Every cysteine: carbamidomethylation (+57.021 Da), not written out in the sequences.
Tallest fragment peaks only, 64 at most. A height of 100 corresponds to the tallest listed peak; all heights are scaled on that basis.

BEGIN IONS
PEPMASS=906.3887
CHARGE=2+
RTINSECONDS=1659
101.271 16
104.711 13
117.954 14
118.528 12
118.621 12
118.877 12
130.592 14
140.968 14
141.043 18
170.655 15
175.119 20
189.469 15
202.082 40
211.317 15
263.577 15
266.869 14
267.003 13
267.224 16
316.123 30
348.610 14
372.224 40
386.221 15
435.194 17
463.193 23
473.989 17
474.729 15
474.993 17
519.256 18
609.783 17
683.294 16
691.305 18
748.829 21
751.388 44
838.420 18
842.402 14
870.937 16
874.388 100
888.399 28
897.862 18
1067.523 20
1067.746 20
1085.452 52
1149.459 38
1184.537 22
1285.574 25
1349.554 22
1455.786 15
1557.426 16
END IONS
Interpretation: SNNFTVSSM[+15.9949]HGDM[+15.9949]PQK (0.90)
Modifications: oxidation on M9 and oxidation on M13
Chemical formula: C73H114N22O28S2
Precursor error: +0.8 ppm
Explained intensity: 40%
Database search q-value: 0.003
Source protein: RNA helicase (Mp_4g09540, A0AAF6B849)
Species: Marchantia polymorpha
Stretches of unproven order: S1-N2, T5-V6, S7-H10, G11-D12, P14-K16
Ions assigned:
m/z 874.388: precursor-CH4SO^2
m/z 202.082: b2
m/z 372.224: y3
m/z 1149.459: y10
m/z 316.123: b3
m/z 1285.574: y12-CH4SO
m/z 463.193: b4
m/z 1184.537: y11-CH4SO
m/z 748.829: y13^2
m/z 897.862: precursor-NH3^2
m/z 691.305: y6
m/z 519.256: y4
m/z 435.194: a4

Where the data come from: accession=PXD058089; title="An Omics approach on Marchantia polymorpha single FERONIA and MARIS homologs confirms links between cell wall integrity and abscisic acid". Derived from Marchantia polymorpha. Recorded for this sample: run type: fraction series; material: thallus with rhizoids; pooled conditions: Tak-1, Tak-2, Mpfer-1, Mpmri-1; extract: strong cation exchange fractionation; fraction: SCX fraction 6. Digest: trypsin. Spectra were recorded on Q Exactive Plus using HCD fragmentation.